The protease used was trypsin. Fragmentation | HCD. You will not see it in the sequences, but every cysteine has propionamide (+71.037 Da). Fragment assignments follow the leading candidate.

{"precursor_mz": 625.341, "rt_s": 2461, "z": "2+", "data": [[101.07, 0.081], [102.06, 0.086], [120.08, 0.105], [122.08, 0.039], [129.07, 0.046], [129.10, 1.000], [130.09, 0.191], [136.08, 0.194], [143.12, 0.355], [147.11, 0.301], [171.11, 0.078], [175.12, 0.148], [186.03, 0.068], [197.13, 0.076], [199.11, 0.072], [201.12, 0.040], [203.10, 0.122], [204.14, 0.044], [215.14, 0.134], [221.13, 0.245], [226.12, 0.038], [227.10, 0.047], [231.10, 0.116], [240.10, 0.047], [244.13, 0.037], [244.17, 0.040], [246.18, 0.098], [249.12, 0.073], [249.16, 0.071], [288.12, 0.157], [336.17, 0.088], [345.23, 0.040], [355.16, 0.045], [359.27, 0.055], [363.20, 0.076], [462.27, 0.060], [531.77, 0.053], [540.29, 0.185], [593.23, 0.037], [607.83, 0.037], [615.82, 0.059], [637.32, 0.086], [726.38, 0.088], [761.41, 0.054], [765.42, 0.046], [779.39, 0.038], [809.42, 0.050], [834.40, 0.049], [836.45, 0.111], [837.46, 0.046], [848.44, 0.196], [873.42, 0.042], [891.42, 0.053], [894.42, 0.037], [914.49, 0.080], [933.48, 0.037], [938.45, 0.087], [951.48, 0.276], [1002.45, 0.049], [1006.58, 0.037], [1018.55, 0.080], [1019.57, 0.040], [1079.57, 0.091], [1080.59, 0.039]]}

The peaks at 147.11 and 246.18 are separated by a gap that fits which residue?
The distance between the peaks is 99.07, which fits the residue mass of valine (V), 99.07.

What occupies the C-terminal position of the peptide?
Lysine [K].

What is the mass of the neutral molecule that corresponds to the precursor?
1248.667 Da, found by subtracting 1.00728 from the m/z and multiplying the difference by 2.

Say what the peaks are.
mz,ion
129.10,y1-H2O
143.12,a2
147.11,y1
951.48,y8
136.08,immonium Y
130.09,y1-NH3
540.29,y9^2
836.45,y7
246.18,y2
1079.57,y9
102.06,immonium E
171.11,b2
359.27,y3
531.77,y9-NH3^2
891.42,b8
765.42,y6

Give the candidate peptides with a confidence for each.
- GIKDANYELVK [almost certain]